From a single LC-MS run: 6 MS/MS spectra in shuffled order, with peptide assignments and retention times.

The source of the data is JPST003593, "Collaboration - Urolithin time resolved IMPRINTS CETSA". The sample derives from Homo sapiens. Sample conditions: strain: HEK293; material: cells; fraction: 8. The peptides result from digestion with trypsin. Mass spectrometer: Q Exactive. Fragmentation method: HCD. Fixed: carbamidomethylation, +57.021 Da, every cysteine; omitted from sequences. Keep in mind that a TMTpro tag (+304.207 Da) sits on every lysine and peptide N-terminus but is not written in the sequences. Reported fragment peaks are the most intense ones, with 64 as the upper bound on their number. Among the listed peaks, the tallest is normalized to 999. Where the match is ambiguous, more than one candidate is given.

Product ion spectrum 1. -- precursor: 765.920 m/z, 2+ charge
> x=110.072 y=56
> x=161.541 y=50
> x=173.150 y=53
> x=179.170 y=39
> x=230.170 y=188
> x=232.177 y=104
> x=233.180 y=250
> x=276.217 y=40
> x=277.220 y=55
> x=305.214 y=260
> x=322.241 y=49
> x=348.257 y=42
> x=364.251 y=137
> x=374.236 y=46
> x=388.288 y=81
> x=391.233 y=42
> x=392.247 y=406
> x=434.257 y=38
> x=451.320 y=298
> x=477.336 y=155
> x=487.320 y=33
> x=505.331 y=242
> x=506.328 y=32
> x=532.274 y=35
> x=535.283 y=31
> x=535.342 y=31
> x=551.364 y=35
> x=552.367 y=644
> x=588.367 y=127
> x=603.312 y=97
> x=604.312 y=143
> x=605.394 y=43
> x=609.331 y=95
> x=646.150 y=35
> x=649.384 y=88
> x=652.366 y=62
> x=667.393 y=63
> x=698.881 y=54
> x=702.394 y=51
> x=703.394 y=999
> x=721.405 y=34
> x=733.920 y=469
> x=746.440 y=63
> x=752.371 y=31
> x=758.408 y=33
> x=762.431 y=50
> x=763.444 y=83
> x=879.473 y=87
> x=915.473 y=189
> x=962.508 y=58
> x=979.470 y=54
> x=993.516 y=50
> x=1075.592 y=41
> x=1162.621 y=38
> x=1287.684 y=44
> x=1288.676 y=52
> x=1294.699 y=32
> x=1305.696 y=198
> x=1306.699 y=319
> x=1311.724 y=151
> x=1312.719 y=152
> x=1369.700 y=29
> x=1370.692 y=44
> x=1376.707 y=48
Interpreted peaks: 305.21 -> intact tag; 364.25 -> a1; 392.25 -> b1; 451.32 -> y1; 477.34 -> a2; 487.32 -> b2-18; 505.33 -> b2; 535.34 -> y2-17; 552.37 -> y2; 588.37 -> b3-64; 649.38 -> y3-18; 652.37 -> b3; 667.39 -> y3; 703.39 -> b4-64; 733.92 -> precursor-64^2; 746.44 -> y4-18; 879.47 -> y5; 915.47 -> b6-64; 962.51 -> y6-64; 979.47 -> b6; 1075.59 -> y7-64
Sequence: SLM(+15.99)DPDTK, almost certain
RT: 37.3 min

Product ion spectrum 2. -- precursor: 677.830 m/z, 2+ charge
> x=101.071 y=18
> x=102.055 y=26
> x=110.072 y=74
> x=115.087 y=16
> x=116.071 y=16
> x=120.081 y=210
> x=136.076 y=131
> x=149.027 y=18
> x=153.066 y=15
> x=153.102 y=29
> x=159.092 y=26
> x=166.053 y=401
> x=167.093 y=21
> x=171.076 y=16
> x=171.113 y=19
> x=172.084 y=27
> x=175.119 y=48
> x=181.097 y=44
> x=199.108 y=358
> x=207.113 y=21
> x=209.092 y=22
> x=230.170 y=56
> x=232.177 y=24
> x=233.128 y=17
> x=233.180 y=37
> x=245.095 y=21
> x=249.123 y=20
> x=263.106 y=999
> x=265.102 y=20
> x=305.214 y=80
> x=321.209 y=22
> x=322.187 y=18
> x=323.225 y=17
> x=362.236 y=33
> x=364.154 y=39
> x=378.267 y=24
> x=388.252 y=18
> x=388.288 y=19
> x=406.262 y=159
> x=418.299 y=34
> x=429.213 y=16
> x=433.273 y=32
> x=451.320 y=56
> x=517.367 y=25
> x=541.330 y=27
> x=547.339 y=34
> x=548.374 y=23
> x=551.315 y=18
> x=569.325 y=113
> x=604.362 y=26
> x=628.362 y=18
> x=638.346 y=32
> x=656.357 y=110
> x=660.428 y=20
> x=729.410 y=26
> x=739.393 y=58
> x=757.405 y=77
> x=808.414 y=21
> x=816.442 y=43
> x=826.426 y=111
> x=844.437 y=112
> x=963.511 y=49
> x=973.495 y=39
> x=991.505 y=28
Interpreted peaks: 102.06 -> y1-64; 120.08 -> Imm-F; 136.08 -> Imm-Y; 166.05 -> y1; 199.11 -> y2-64; 245.10 -> y2-18; 249.12 -> int. FT; 263.11 -> y2; 305.21 -> intact tag; 364.15 -> y3; 378.27 -> a1; 406.26 -> b1; 541.33 -> a2; 551.32 -> b2-18; 569.33 -> b2; 628.36 -> a3; 638.35 -> b3-18; 656.36 -> b3; 729.41 -> a4; 739.39 -> b4-18; 757.41 -> b4; 816.44 -> a5; 826.43 -> b5-18; 844.44 -> b5; 963.51 -> a6; 973.50 -> b6-18; 991.51 -> b6
Sequence: TYSTSFTPM(+15.99), almost certain
RT: 48.3 min

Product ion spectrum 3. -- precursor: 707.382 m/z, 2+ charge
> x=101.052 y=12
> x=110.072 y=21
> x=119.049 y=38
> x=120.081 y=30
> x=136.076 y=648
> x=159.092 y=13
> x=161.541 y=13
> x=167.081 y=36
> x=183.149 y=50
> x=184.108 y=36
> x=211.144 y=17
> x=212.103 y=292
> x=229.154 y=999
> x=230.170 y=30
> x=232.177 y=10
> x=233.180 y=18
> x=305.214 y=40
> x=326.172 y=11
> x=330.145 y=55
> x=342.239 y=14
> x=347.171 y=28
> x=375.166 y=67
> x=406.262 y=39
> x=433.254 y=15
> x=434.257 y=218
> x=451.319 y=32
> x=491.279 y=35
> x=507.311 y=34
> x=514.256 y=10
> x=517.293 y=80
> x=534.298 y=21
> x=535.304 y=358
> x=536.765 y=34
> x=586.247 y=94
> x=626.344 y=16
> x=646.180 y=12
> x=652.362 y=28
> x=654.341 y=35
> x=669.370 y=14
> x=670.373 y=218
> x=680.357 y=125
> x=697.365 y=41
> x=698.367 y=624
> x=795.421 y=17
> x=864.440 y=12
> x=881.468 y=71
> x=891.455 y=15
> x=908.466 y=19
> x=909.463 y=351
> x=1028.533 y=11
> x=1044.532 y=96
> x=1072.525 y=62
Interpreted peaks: 136.08 -> Imm-Y; 184.11 -> int. PN-28; 211.14 -> y2-18; 212.10 -> int. PN; 229.15 -> y2; 305.21 -> intact tag; 342.24 -> y3; 375.17 -> int. YPN; 406.26 -> a1; 434.26 -> b1; 507.31 -> a2; 517.29 -> b2-18; 535.30 -> b2; 670.37 -> a3; 680.36 -> b3-18; 698.37 -> b3; 795.42 -> b4; 881.47 -> a5; 891.46 -> b5-18; 909.46 -> b5; 1044.53 -> a6; 1072.53 -> b6
Sequence: ETYPNYLPL, almost certain
RT: 66.5 min

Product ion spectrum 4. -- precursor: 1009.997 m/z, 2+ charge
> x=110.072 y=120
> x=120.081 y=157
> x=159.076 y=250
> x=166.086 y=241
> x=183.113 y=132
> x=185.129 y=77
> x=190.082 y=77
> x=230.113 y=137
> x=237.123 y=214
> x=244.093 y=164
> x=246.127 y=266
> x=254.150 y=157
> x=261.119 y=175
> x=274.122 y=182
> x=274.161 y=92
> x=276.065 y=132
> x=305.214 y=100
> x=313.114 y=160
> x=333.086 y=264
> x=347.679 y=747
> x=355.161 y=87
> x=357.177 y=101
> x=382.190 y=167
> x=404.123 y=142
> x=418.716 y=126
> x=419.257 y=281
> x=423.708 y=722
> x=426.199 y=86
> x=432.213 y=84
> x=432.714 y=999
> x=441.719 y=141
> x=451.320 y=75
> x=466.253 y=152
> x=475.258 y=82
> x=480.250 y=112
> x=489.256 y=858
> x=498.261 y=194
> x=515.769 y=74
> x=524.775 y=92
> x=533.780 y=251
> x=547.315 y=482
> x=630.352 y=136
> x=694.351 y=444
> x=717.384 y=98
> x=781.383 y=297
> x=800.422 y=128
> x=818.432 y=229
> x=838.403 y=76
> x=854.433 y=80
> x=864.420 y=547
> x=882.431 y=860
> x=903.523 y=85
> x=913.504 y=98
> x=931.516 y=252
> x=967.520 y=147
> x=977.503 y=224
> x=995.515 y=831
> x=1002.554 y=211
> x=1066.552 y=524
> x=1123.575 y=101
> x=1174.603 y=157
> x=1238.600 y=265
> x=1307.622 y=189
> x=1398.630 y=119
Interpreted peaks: 120.08 -> Imm-F; 166.09 -> y1; 230.11 -> int. SAA; 237.12 -> y2; 244.09 -> int. AGD; 305.21 -> intact tag; 333.09 -> int. GDC; 357.18 -> int. IAGD; 404.12 -> int. AGDC; 419.26 -> b1; 547.32 -> b2; 630.35 -> b3-64; 694.35 -> b3; 717.38 -> b4-64; 781.38 -> b4; 818.43 -> b5-64; 854.43 -> a5; 864.42 -> b5-18; 882.43 -> b5; 931.52 -> b6-64; 967.52 -> a6; 977.50 -> b6-18; 995.52 -> b6; 1002.55 -> b7-64; 1066.55 -> b7; 1123.58 -> b8; 1174.60 -> b9-64; 1238.60 -> b9; 1307.62 -> y13-18; 1398.63 -> b10
Sequence: NQM(+15.99)STIAGDCLLSAAF, almost certain
RT: 68.9 min

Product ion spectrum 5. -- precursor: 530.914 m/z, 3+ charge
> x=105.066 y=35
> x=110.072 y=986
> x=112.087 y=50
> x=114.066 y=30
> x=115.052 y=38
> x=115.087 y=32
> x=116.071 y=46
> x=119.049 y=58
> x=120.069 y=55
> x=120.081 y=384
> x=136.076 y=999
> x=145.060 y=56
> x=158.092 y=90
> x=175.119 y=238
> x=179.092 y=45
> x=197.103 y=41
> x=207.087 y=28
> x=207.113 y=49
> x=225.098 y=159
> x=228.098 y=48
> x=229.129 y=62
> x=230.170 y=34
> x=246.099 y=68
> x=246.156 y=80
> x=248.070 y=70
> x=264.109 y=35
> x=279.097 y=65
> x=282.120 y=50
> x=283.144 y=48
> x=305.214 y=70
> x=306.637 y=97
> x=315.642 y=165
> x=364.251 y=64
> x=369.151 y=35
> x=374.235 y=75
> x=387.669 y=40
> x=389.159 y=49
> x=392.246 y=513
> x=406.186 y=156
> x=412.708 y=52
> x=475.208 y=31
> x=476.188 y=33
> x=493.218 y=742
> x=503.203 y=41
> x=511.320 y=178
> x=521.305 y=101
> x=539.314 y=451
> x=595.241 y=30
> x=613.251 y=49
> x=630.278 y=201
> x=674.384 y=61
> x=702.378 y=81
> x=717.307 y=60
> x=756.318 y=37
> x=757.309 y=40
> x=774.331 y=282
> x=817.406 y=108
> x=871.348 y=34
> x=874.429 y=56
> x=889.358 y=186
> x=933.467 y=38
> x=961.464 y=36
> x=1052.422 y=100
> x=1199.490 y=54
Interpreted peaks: 110.07 -> Imm-H; 112.09 -> Imm-R-17; 120.08 -> Imm-F; 136.08 -> Imm-Y; 145.06 -> int. GS; 158.09 -> y1-17; 175.12 -> y1; 197.10 -> int. SH-28; 207.09 -> int. SH-18; 225.10 -> int. SH; 229.13 -> y2-17; 246.16 -> y2; 248.07 -> int. SC; 264.11 -> int. GSH-18; 279.10 -> int. YD; 282.12 -> int. GSH; 305.21 -> intact tag; 306.64 -> y5-18^2; 315.64 -> y5^2; 364.25 -> a1; 369.15 -> int. GSHS; 387.67 -> y7^2; 389.16 -> y3-17; 392.25 -> b1; 406.19 -> y3; 475.21 -> y4-18; 476.19 -> y4-17; 493.22 -> y4; 511.32 -> a2; 521.31 -> b2-18; 539.31 -> b2; 613.25 -> y5-17; 630.28 -> y5; 674.38 -> a3; 702.38 -> b3; 717.31 -> y6; 756.32 -> y7-18; 757.31 -> y7-17; 774.33 -> y7; 817.41 -> b4; 871.35 -> y8-18; 874.43 -> b5; 889.36 -> y8; 933.47 -> a6; 961.46 -> b6; 1052.42 -> y9; 1199.49 -> y10
Sequence: SFYDGSHSCAR, almost certain
RT: 28.5 min

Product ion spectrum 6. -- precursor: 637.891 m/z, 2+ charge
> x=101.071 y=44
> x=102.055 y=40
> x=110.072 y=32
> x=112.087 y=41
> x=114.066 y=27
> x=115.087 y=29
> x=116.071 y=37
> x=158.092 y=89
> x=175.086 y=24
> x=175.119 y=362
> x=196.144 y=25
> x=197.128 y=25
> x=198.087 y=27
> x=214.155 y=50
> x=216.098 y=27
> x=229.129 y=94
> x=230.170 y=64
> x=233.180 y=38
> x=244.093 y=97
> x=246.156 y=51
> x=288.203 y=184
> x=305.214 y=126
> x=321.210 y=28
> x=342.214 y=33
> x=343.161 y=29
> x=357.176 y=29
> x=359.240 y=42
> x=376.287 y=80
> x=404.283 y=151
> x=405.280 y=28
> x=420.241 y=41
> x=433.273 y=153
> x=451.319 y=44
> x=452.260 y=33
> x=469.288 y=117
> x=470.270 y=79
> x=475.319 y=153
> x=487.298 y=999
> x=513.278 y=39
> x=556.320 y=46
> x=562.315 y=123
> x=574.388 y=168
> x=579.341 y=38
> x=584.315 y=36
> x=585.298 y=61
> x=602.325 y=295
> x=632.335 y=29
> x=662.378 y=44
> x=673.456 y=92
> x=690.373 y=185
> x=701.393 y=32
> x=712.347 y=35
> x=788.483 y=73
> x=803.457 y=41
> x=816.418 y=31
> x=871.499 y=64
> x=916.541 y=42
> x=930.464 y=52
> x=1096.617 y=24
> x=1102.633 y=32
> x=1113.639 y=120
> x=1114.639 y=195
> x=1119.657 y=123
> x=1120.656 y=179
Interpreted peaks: 101.07 -> Imm-Q; 112.09 -> Imm-R-17; 158.09 -> y1-17; 175.12 -> y1; 216.10 -> int. N(+0.98)Q-28; 229.13 -> y2-17; 244.09 -> int. N(+0.98)Q; 246.16 -> y2; 305.21 -> intact tag; 342.21 -> y3-17; 343.16 -> int. VN(+0.98)Q; 357.18 -> int. N(+0.98)QI; 359.24 -> y3; 376.29 -> a1; 404.28 -> b1; 469.29 -> y4-18; 470.27 -> y4-17; 475.32 -> b2; 487.30 -> y4; 574.39 -> b3; 585.30 -> y5-17; 602.33 -> y5; 673.46 -> b4; 701.39 -> y6; 788.48 -> b5; 871.50 -> y8; 916.54 -> b6
Sequence: VAVVN(+0.98)QIAR, almost certain
RT: 41.6 min